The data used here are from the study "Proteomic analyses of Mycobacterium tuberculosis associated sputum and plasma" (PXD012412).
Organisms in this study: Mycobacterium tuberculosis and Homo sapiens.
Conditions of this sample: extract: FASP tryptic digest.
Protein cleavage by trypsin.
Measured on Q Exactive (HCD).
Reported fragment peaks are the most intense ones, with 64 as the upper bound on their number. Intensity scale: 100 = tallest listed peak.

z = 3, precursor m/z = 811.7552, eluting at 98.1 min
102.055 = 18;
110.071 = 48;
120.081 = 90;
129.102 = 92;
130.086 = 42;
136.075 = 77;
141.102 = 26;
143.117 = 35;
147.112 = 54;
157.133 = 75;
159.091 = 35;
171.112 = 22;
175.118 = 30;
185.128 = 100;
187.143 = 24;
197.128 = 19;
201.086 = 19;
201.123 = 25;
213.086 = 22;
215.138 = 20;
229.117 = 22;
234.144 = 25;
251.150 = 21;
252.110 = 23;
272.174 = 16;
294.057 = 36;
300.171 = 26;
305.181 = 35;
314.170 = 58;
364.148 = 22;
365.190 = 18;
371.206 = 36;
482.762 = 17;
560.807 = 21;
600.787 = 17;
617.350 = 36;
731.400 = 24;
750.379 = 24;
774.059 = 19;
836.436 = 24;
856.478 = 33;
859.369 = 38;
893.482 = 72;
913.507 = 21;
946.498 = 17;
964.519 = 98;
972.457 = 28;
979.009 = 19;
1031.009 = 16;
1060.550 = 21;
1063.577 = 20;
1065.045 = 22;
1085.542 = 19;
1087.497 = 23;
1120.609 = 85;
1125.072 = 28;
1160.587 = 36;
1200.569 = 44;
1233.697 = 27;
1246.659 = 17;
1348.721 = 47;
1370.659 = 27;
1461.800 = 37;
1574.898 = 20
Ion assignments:
y1: 147.112
y2: 234.144
y3: 305.181
y8: 893.482
y9: 964.519
y9^2+: 482.762
y10: 1063.577
y11: 1120.609
y11^2+: 560.807
y12: 1233.697
y12^2+: 617.350
y13: 1348.721
y14: 1461.800
y14^2+: 731.400
y15: 1574.898
y16^2+: 856.478
y18^2+: 979.009
y19^2+: 1060.550
y20^2+: 1125.072
y20^3+: 750.379
y21^2+: 1160.587
y21^3+: 774.059
b2: 185.128
b3: 314.170
b7: 859.369
b8: 972.457
b9: 1085.542
b10: 1200.569
b10^2+: 600.787
b19^2+: 1065.045
y1-H2O: 129.102
y1-NH3: 130.086
y9-H2O: 946.498
a2: 157.133
int IG-CO: 143.117
int IG: 171.112
int AE: 201.086
int ID-CO: 201.123
int ID: 229.117
int HL: 251.150
int NH: 252.110
int AEY: 364.148
int NHL: 365.190
imm E: 102.055
imm H: 110.071
imm F: 120.081
imm Y: 136.075
First choice: IAEYMNHLIDIGVAGFRLDASK (0.50) or IAEYMNHLIDIGVAGFRIDASK (0.50)
Precursor neutral mass: 2432.244 Da